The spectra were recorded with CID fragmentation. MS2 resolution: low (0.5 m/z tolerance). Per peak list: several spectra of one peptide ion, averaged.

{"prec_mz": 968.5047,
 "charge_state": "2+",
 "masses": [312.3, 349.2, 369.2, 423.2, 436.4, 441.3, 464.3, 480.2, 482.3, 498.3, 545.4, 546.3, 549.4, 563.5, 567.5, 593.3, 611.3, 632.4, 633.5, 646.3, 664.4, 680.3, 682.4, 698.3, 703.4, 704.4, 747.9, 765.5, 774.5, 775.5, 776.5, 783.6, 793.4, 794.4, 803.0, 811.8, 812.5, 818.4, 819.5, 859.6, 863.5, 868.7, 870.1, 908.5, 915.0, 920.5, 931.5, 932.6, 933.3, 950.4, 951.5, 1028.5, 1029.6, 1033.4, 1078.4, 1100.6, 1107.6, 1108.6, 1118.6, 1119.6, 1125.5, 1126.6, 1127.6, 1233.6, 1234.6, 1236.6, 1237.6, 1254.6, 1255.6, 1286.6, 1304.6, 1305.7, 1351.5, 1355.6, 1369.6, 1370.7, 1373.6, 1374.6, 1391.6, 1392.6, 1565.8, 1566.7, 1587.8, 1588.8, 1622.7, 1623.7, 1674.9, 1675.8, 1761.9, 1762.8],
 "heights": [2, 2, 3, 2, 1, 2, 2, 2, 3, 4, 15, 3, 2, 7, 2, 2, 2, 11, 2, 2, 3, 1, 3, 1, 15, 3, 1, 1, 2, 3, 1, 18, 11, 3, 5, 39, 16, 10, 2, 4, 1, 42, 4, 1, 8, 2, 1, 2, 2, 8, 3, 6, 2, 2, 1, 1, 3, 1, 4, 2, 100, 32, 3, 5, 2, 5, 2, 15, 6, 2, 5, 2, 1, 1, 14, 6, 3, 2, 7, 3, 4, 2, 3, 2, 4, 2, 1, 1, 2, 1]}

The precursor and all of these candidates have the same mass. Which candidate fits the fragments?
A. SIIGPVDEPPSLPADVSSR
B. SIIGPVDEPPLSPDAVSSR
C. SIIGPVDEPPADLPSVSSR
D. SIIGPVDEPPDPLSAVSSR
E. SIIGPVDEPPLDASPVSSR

E, peptide SIIGPVDEPPLDASPVSSR.

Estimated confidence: 99%
Fragment ions: 1125.5 is y11 | 868.7 is y17^2 | 811.8 is y16^2 | 1126.6 is y11 iso1 | 783.6 is y15^2 | 1254.6 is y12 | 545.4 is y5 | 703.4 is y7 | 1369.6 is y13 | 793.4 is b8-18 | 632.4 is y6 | 818.4 is y8 | 1391.6 is b14 | 563.5 is y11^2 | 1028.5 is y10 | 1370.7 is y13 iso1 | 1255.6 is y12 iso1 | 1236.6 is y12-18 | 1233.6 is b12 | 1304.6 is b13 | 1565.8 is y15 | 1622.7 is y16 | 1118.6 is b11 | 1373.6 is b14-18 | 682.4 is b7 | 1392.6 is b14 iso1 | 1587.8 is b16 | 704.4 is y7 iso1 | 664.4 is b7-18 | 546.3 is y5 iso1 | 1107.6 is y11-18 | 819.5 is y8 iso1 | 1234.6 is b12 iso1 | 1623.7 is y16 iso1 | 349.2 is y3 | 549.4 is b6-18 | 633.5 is y6 iso1 | 1588.8 is b16 iso1 | 1029.6 is y10 iso1 | 1566.7 is y15 iso1 | 1305.7 is b13 iso1 | 1286.6 is b13-18 | 1374.6 is b14-18 iso1 | 1119.6 is b11 iso1 | 1761.9 is b18 | 1100.6 is b11-18 | 1762.8 is b18 iso1